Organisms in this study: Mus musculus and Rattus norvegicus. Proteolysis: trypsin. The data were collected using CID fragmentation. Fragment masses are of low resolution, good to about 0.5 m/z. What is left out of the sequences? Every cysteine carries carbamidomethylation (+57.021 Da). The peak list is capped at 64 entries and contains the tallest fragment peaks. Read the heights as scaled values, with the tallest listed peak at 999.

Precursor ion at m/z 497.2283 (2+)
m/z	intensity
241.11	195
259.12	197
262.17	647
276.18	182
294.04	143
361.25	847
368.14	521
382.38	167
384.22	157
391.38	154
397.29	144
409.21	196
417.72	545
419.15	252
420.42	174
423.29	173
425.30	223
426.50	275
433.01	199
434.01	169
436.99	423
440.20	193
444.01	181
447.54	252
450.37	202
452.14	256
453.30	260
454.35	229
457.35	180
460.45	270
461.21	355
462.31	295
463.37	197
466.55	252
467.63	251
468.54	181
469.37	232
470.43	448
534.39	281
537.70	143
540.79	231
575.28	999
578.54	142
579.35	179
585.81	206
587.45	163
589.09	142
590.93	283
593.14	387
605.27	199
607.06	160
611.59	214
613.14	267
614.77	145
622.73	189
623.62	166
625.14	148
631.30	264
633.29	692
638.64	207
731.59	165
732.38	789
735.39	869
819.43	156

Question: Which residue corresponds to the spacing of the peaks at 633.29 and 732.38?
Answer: The gap is 99.09, which matches valine (V), residue mass 99.07.

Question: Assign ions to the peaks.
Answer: 262.17 = y(2) | 361.25 = y(3) | 460.45 = y(4) | 575.28 = y(5) | 735.39 = y(6) | 368.14 = y(6) 2+ | 417.72 = y(7) 2+ | 259.12 = b(2) | 419.15 = b(3) | 633.29 = b(5) | 732.38 = b(6) | 819.43 = b(7) | 241.11 = b(2)-H2O

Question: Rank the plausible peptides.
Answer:
* [+27.9949]-MVCDVVSR (confidence 90%)

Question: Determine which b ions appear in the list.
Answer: b2, b3, b5, b6 and b7.

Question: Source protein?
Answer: Guanine nucleotide-binding protein G(o) subunit alpha (Gnao1, P18872, Mus musculus), residues 106 to 113; number of other genes with the same peptide: 1.

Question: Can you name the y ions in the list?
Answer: y2, y3, y4, y5, y6 and y7.

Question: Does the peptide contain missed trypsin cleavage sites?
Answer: None were missed.